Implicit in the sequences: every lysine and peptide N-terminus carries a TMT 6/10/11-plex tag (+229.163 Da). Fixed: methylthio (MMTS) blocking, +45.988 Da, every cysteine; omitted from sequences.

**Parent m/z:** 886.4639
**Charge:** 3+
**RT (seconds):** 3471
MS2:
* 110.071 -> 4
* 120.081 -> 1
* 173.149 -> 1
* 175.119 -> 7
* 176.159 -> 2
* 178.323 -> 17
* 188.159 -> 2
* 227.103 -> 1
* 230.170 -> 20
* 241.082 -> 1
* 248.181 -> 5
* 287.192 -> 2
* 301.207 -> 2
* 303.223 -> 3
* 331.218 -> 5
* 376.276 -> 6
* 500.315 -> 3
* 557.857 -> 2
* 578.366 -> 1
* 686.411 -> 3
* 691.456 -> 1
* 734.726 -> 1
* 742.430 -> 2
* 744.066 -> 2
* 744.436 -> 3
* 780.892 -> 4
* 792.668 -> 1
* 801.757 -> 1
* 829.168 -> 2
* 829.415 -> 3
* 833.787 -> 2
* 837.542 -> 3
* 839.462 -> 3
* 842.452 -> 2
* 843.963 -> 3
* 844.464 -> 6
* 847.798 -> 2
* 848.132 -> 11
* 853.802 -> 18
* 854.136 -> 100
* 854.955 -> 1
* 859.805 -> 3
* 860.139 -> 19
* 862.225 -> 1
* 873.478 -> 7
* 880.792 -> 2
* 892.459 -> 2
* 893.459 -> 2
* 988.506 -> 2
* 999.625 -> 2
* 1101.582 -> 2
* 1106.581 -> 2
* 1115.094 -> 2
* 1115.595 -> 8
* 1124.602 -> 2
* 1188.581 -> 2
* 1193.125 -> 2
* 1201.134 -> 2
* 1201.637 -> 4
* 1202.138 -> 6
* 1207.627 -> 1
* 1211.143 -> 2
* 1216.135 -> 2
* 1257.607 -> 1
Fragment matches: 175.119 y1 | 744.436 y7 | 873.478 y8 | 988.506 y9 | 1188.581 y11 | 331.218 b1 | 999.625 b5 | 500.315 b5²⁺ | 578.366 b6²⁺ | 1257.607 y12-H3PO4 | 780.892 y14-H3PO4²⁺ | 1115.094 y18-H3PO4²⁺ | 686.411 b8-H3PO4²⁺ | 843.963 b11-H3PO4²⁺ | 303.223 a1 | 853.802 prec-H3PO4³⁺ | 880.792 prec-NH3³⁺ | 120.081 immonium F | 230.170 tag ion
Ranked matches: {"TPVKDRFS(+79.97)AEDEALSNIAR": 0.99}
Error: +2.7 ppm | Share of listed intensity explained: 27% | Bonds covered: 8 of 18 | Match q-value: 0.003 | From protein: Leucine-rich repeat flightless-interacting protein 2 (Lrrfip2, Q91WK0) | Organism: Mus musculus

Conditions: Organism(s): Mus musculus. Conditions of this sample: strain: C57BL/6J; material: quadriceps muscle; extract: TiO2 phosphopeptide enrichment (acetyl-lysine flow-through); sex: male; mixed groups: young, aged, aged + Corylin, pooled reference. Proteins were digested with trypsin. Run on Orbitrap Fusion Lumos.